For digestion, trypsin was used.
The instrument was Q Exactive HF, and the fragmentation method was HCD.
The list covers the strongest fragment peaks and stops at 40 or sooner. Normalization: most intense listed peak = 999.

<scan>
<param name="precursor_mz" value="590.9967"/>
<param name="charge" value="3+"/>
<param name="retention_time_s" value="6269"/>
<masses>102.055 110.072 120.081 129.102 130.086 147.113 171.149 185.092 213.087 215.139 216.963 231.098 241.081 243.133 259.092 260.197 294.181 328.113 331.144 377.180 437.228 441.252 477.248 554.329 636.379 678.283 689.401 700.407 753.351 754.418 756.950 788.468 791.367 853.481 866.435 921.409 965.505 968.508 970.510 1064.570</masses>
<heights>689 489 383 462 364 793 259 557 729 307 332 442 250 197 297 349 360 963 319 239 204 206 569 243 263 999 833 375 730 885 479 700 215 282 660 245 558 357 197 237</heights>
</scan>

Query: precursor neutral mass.
1769.968 Da [(m/z − 1.00728) × 3].

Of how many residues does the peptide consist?
15 residues.

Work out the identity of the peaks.
a1: 102.06
y1-H2O: 129.10
y1-NH3: 130.09
y1: 147.11
int(EL-CO): 215.14
a2: 231.10
b2-H2O: 241.08
int(EL): 243.13
b2: 259.09
y2: 260.20
int(LCN): 331.14
b6-H2O(2+): 377.18
y4: 477.25
y11(2+): 636.38
y6: 689.40
y12(2+): 700.41
b6-H2O: 753.35
y13(2+): 756.95
y7: 788.47
b7-H2O: 866.44
b8-H2O: 965.51
b9-H2O: 1064.57

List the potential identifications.
EELQDRLVVVLCNLK
Probability correct: 0.99

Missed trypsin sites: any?
1 (after R6).